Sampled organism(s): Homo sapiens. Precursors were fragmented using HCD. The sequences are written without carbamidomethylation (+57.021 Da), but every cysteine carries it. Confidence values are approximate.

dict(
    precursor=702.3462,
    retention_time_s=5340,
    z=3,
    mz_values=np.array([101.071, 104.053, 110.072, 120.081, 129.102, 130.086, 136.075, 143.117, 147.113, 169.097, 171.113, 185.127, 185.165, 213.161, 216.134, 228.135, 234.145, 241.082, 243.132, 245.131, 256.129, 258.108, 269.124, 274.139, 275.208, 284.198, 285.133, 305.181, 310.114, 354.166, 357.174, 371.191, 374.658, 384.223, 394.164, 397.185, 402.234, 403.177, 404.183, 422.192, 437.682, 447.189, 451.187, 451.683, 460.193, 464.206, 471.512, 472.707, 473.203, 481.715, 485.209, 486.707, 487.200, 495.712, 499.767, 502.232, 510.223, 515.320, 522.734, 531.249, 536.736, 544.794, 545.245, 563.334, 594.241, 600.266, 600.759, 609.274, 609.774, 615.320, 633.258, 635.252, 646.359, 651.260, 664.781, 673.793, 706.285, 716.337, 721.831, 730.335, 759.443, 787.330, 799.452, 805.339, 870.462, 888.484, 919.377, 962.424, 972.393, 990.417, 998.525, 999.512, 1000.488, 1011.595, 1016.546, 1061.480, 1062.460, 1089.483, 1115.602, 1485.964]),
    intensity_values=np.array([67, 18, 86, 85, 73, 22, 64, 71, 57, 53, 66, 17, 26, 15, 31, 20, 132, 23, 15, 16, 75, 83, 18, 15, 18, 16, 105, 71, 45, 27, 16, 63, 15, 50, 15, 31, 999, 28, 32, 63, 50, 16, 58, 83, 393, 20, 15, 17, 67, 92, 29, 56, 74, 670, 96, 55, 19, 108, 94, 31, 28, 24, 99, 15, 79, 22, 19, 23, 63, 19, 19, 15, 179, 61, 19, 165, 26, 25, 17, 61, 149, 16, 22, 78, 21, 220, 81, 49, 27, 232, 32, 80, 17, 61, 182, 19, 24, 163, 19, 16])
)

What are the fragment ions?
Q immonium	101.071
M immonium	104.053
H immonium	110.072
F immonium	120.081
y1-H2O+	129.102
y1-NH3+	130.086
internal AV-CO	143.117
y1+	147.113
internal PA	169.097
internal AV	171.113
y2-H2O+	216.134
internal VQ	228.135
y2+	234.145
internal EI	243.132
internal IM	245.131
internal PAS	256.129
internal QE	258.108
internal PGN	269.124
b2+	285.133
y3+	305.181
internal HGD	310.114
internal VQE	357.174
internal QEI	371.191
b7++	374.658
y4-H2O+	384.223
b8-H2O++	394.164
y4+	402.234
b8++	403.177
b3-H2O+	404.183
b3+	422.192
b9-H2O++	451.187
b9-NH3++	451.683
b9++	460.193
b10-H2O++	486.707
b10-NH3++	487.200
b10++	495.712
y9-H2O++	499.767
internal QEIM	502.232
y5+	515.320
b11-NH3++	536.736
b11++	545.245
b5+	594.241
b12-H2O++	600.266
b12-NH3++	600.759
b12++	609.274
b6-H2O+	633.258
y6+	646.359
b6+	651.260
b13++	673.793
b14-NH3++	721.831
b14++	730.335
y7+	759.443
b8-H2O+	787.330
b8+	805.339
y8+	888.484
b9+	919.377
a10+	962.424
b10+	990.417
y9-H2O+	998.525
y9-NH3+	999.512
y9+	1016.546
b11+	1089.483
y10+	1115.602

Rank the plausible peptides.
FHHGDGPGNAVQEIMIPASK (0.99)

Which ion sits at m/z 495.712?
At m/z 495.712 the ion is b10++, which denotes the first 10 residues (FHHGDGPGNA), charge 2+.

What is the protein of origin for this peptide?
Far upstream element-binding protein 1 (FUBP1, Q96AE4), residues 177 to 196.